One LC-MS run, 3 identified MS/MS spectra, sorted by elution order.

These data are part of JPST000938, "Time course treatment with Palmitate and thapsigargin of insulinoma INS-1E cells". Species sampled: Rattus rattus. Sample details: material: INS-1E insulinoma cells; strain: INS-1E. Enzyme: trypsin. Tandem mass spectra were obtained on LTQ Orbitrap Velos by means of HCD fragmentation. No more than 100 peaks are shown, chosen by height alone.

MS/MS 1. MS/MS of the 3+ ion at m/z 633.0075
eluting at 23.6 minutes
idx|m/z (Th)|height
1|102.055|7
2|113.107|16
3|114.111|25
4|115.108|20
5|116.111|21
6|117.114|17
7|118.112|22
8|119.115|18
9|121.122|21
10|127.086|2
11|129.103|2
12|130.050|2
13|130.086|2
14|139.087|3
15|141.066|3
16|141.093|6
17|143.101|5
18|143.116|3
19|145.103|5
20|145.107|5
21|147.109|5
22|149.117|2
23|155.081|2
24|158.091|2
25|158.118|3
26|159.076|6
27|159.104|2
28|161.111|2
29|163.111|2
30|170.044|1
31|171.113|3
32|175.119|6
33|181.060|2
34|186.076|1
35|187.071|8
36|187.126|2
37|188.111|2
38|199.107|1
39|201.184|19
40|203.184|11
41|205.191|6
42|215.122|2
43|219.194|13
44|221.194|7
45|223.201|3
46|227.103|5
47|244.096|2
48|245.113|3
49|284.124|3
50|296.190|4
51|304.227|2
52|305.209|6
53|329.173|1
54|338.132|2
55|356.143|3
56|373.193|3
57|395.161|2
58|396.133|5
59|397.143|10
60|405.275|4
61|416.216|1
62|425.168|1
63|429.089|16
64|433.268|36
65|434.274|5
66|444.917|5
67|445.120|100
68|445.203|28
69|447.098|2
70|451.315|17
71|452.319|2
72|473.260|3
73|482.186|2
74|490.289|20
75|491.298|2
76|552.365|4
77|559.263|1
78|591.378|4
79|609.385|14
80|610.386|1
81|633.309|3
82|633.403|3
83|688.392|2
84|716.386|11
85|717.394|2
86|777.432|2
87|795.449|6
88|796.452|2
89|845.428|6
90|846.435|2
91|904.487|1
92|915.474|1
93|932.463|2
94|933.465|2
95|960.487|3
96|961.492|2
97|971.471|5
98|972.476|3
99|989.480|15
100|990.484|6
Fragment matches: 451.32 y_1 +K(+304.21); 552.37 y_2 +T; 609.39 y_3 +G; 795.45 y_5 +GE; 433.27 b_1 +(+304.21)-Q; 490.29 b_2 +G; 716.39 b_4 +PE; 845.43 b_5 +E; 932.46 b_6 +S; 989.48 b_7 +G; 591.38 y_3-H2O; 296.19 y_3-H2O²⁺; 777.43 y_5-H2O; 473.26 b_2-NH3; 971.47 b_7-H2O; 405.28 a_1; 688.39 a_4; 961.49 a_7; 244.10 internal GEG; 284.12 internal GPE; 338.13 internal PEE-H2O; 356.14 internal PEE; 102.06 imm. E; 305.21 whole tag; 113.11 reporter; 114.11 reporter; 115.11 reporter; 116.11 reporter; 117.11 reporter; 118.11 reporter; 119.12 reporter; 121.12 reporter; 434.27 b_1 isotope; 452.32 y_1 isotope; 491.30 b_2 isotope; 610.39 y_3 isotope; 717.39 b_4 isotope; 796.45 y_5 isotope; 846.44 b_5 isotope; 933.47 b_6 isotope; 972.48 b_7-H2O isotope; 990.48 b_7 isotope
Matches:
- (+304.21)-QGPEESGLGEGTK(+304.21) | confident
Modified residues: an iTRAQ 8-plex tag on the N-terminus and an iTRAQ 8-plex tag on K13
Formula: C66[13C]14H133N21[15N]2O29
Cleavages seen: 10 of 12
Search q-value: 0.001

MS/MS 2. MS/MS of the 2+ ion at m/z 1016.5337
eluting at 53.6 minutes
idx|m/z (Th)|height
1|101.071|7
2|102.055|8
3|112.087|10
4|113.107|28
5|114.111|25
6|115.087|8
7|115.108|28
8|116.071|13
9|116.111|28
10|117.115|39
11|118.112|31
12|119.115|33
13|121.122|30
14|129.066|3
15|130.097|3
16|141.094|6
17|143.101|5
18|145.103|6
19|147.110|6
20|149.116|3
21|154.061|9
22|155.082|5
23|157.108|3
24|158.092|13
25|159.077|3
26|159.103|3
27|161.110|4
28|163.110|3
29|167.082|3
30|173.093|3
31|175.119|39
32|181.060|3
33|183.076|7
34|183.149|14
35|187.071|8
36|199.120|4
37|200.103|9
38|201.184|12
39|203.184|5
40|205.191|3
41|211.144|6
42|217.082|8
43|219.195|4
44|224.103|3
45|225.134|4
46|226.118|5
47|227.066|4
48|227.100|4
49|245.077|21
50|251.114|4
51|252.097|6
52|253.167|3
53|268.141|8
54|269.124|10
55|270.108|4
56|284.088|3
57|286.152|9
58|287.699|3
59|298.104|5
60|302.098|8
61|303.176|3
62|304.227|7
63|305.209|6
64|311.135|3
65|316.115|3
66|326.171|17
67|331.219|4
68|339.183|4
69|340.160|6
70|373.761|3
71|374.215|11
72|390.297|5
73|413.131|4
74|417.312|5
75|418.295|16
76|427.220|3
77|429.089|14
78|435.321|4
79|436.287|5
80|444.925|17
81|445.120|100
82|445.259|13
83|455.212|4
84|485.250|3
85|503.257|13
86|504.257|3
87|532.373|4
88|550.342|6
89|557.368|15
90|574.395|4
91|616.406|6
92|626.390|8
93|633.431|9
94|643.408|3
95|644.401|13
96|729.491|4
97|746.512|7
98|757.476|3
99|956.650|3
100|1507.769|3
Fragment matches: 175.12 y_1 +R; 303.18 y_2 +Q; 374.22 y_3 +A; 503.26 y_4 +E; 418.30 b_1 +(+304.21)-L; 574.40 b_2 +R; 550.34 b_7²⁺; 157.11 y_1-H2O; 158.09 y_1-NH3; 286.15 y_2-NH3; 485.25 y_4-H2O; 557.37 b_2-NH3; 644.40 b_3-NH3; 390.30 a_1; 633.43 a_3; 284.09 internal DEG-H2O; 298.10 internal EGE-H2O; 302.10 internal DEG; 316.12 internal EGE; 326.17 internal PLD; 455.21 internal PLDE; 101.07 imm. Q; 102.06 imm. E; 112.09 imm. R-NH3; 305.21 whole tag; 113.11 reporter; 114.11 reporter; 115.11 reporter; 116.11 reporter; 117.12 reporter; 118.11 reporter; 119.12 reporter; 121.12 reporter; 504.26 y_4 isotope
Matches:
- (+304.21)-LRSIPLDEGEDEAQR | confident
Modified residues: an iTRAQ 8-plex tag on the N-terminus
Formula: C78[13C]7H142N25[15N]O31
Cleavages seen: 7 of 14
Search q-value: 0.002

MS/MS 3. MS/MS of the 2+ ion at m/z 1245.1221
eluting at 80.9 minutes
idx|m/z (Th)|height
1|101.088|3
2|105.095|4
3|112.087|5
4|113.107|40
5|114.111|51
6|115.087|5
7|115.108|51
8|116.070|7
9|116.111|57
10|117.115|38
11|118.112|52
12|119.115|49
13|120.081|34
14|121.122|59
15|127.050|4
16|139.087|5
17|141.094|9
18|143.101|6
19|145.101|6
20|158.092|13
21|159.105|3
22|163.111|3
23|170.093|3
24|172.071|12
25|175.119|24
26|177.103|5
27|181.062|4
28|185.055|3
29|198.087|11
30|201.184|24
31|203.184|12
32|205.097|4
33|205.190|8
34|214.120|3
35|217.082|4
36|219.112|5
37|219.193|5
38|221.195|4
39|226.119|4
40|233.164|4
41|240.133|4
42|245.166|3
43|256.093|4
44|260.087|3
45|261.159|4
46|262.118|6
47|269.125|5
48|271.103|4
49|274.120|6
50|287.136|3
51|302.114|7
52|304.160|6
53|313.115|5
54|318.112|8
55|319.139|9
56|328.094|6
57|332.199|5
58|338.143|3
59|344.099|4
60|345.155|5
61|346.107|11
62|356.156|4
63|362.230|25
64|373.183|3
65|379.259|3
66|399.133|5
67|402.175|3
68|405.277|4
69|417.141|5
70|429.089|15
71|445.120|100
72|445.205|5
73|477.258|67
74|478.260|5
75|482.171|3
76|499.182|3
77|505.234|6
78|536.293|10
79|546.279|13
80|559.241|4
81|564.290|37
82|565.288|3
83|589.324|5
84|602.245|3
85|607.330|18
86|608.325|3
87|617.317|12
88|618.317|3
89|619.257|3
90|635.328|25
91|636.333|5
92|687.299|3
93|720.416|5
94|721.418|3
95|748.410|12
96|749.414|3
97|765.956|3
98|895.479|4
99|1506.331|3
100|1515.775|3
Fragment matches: 175.12 y_1 +R; 304.16 y_2 +E; 505.23 y_5 +GGS; 362.23 b_1 +(+304.21)-G; 477.26 b_2 +D; 564.29 b_3 +S; 635.33 b_4 +A; 748.41 b_5 +L; 895.48 b_6 +F; 158.09 y_1-NH3; 287.14 y_2-NH3; 373.18 y_3-H2O; 602.25 y_6-NH3; 546.28 b_3-H2O; 617.32 b_4-H2O; 536.29 a_3; 607.33 a_4; 720.42 a_5; 319.14 internal NGF; 332.20 internal ALF; 112.09 imm. R-NH3; 113.11 reporter; 114.11 reporter; 115.11 reporter; 116.11 reporter; 117.12 reporter; 118.11 reporter; 119.12 reporter; 121.12 reporter; 478.26 b_2 isotope; 565.29 b_3 isotope; 608.33 a_4 isotope; 618.32 b_4-H2O isotope; 636.33 b_4 isotope; 721.42 a_5 isotope; 749.41 b_5 isotope
Matches:
- (+304.21)-GDSALFAVNGFNM(+15.99)LINGGSER | confident
Modified residues: an iTRAQ 8-plex tag on the N-terminus and oxidation on M13
Formula: C100[13C]7H169N30[15N]O35S
Cleavages seen: 9 of 20
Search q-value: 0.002